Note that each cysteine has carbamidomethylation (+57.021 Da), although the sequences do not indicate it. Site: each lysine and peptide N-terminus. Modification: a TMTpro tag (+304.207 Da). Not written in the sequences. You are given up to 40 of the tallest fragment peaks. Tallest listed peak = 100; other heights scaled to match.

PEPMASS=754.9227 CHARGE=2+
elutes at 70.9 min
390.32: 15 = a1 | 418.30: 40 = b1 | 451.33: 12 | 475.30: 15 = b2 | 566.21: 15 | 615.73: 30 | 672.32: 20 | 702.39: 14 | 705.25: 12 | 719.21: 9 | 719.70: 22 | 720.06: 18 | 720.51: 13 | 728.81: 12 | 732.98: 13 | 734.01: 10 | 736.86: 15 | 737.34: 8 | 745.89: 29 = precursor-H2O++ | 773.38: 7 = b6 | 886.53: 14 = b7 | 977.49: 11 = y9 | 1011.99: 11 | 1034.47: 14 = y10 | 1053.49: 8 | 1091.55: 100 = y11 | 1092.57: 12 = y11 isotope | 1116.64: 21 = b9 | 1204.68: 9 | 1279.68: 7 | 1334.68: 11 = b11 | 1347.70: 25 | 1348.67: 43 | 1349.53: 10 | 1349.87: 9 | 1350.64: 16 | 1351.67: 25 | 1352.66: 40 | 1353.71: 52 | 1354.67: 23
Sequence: IGGPSGITEFAR
Match confidence: 99%
Mods: only the fixed ones
Monoisotopic mass: 1507.8319 Da
Mass error: -0.7 ppm
Explained intensity: 36%
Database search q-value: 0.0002
Protein match: Beta-lactamase (KY5_5681c, A0A291QG68)
Protein positions: 155-166
Order not fixed by the main ion series: P4-G6, T8-E9, F10-A11

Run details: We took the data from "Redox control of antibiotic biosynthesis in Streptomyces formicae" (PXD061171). Source organism: Streptomyces formicae. Digestion enzyme: trypsin. Instrument: Orbitrap Eclipse; fragmentation: CID. Fragments were measured at unit resolution, so match them within 0.5 m/z.